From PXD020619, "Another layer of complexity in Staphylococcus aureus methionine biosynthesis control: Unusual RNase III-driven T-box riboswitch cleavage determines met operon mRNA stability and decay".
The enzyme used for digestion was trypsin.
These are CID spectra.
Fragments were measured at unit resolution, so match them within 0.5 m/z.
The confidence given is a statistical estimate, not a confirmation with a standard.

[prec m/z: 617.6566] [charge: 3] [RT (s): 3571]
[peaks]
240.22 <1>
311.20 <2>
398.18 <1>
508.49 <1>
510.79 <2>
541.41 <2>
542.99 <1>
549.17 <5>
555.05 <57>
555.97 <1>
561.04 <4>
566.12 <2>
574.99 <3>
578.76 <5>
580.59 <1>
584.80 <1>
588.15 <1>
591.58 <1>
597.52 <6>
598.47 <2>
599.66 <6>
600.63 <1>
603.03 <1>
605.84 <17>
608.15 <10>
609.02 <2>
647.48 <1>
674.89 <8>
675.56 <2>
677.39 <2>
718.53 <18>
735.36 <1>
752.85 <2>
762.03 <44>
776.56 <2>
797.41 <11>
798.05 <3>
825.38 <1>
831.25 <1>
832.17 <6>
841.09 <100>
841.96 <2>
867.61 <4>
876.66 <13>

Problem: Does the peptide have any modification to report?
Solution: Yes, it bears a heavy SILAC label on K13 and a heavy SILAC label on R17.

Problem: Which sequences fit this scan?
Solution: VASASSLSQDEVK[Label:13C(6)15N(2)]ELNR[Label:13C(6)15N(4)]
Reliability: 99%
Other candidates: none

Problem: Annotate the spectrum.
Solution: 311.20 -> b(4)-H2O, 555.05 -> y(15)-H2O³⁺, 561.04 -> y(15)³⁺, 574.99 -> y(9)²⁺, 674.89 -> y(11)²⁺, 718.53 -> y(12)²⁺, 762.03 -> y(13)²⁺, 776.56 -> y(6), 797.41 -> y(14)²⁺, 841.09 -> y(15)²⁺, 867.61 -> y(16)-H2O²⁺, 876.66 -> y(16)²⁺

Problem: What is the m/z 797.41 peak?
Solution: The peak at m/z 797.41 comes from y(14)²⁺, that is, the last 14 residues (ASSLSQDEVKELNR), charge 2+.

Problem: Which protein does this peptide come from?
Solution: HTH-type transcriptional regulator MgrA (mgrA, P0C1S0), residues 116 to 132.